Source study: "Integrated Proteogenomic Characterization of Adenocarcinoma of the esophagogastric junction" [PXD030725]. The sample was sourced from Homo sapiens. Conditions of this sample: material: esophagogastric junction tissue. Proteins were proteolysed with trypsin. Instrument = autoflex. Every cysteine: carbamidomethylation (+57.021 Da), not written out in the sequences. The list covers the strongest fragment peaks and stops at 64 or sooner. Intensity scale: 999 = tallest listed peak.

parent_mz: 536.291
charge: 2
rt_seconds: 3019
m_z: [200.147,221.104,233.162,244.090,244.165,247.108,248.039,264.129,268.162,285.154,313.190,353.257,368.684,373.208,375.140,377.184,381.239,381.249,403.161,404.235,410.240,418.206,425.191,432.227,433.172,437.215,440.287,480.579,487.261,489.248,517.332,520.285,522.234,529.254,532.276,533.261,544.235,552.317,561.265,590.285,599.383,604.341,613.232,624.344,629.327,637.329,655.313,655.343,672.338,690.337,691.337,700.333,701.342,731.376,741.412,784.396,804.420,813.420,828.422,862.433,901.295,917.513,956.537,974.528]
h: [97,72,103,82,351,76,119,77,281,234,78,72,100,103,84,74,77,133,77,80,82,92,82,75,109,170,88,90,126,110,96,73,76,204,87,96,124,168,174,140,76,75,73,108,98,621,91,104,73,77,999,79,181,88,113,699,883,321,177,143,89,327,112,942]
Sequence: PGILGNFEPK
Probability: 99%
Lower-ranked matches: none found
Molecular formula: C50H78N12O14; Calculated monoisotopic mass: 1070.5760 Da; Matched intensity: 41%; Cleavages seen: 7 of 9; From protein: N-acetylgalactosaminyltransferase 7 (GALNT7, Q86SF2); Precursor neutral mass: 1070.567 Da
Identified fragments: y2 at 244.165 | b3 at 268.162 | int(LGN) at 285.154 | y3 at 373.208 | b4 at 381.249 | b6 at 552.317 | y6 at 691.337 | y7 at 804.420 | b8 at 828.422 | y8 at 917.513 | y9 at 974.528